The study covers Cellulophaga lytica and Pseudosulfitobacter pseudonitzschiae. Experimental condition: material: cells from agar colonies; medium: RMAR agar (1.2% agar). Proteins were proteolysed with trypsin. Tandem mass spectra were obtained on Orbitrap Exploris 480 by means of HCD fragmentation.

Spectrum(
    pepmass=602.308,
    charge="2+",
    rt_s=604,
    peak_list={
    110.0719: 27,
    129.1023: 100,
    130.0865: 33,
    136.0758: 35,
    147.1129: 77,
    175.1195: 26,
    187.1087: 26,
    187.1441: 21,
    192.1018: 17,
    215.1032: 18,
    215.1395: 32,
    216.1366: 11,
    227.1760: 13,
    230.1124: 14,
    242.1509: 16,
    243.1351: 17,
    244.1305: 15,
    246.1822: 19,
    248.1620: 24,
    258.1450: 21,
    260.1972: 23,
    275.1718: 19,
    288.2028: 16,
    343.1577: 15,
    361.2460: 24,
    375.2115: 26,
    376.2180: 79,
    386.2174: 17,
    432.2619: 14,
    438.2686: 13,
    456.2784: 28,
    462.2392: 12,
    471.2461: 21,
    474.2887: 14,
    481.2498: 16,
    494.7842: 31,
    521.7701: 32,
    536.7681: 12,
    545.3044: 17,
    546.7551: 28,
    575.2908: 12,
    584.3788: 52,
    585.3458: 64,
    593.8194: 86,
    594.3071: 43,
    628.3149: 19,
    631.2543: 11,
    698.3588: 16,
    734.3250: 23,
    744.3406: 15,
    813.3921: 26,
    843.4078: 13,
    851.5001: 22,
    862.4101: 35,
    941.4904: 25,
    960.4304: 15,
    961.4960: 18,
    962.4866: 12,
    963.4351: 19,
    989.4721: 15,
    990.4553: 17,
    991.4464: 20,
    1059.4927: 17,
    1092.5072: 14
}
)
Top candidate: LEVKDEDVEK (highly likely)
Modifications: none
Calculated mass: 1202.6030 Da
Matched intensity: 24%
Backbone bonds with an ion: 4 of 9
Observed mass: 1202.601 Da
Explained peaks: y1-18 129.10, y1 147.11, y7 862.41, y1-17 130.09, a2 215.14, y6 734.33, y2-18 258.15, y8 961.50, b2 243.14, y8(2+) 481.25, y9-18(2+) 536.77
Probably mixed in: YTKDHEWVK [z=2] - y2 246.18, y3 432.26, y6 813.39, y7 941.49, b7 960.43, b8 1059.49